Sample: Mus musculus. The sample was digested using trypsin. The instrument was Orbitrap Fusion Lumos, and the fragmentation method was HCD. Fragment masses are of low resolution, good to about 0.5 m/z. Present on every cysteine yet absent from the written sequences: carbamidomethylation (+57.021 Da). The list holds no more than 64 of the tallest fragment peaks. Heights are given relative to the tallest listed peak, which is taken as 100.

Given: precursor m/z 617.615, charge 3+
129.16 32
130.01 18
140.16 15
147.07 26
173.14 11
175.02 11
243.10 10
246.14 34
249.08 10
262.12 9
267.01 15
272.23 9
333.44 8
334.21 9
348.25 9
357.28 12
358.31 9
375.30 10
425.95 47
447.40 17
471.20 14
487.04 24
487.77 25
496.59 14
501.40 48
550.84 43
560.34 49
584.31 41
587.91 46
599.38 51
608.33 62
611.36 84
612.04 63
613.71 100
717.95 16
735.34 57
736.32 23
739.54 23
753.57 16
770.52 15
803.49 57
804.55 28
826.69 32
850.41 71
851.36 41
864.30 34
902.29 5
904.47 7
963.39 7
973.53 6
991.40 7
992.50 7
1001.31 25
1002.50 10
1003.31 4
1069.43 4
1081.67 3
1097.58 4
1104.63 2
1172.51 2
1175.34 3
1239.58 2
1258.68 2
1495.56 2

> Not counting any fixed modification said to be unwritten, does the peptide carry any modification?
No.

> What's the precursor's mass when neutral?
1849.823 Da, the result of (m/z minus 1.00728) times 3.

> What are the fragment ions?
* 850.41 = y7+
* 735.34 = b6+
* 803.49 = b13++
* 501.40 = b8++
* 425.95 = y7++
* 851.36 = y7+ 13C
* 584.31 = b10-H2O++
* 864.30 = b7+
* 246.14 = y2+
* 129.16 = y1-H2O+
* 147.07 = y1+
* 1001.31 = b8+
* 1002.50 = b8+ 13C
* 375.30 = y3+

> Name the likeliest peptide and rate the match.
1. NGRYEDEHPSYQEVK 0.99

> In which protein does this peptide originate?
Leucine-rich repeat-containing protein 7 (Lrrc7, Q80TE7), residues 1169 to 1183.

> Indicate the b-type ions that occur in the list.
b6, b7, b8 and b13.

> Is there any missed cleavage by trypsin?
Uncut after R3; total 1.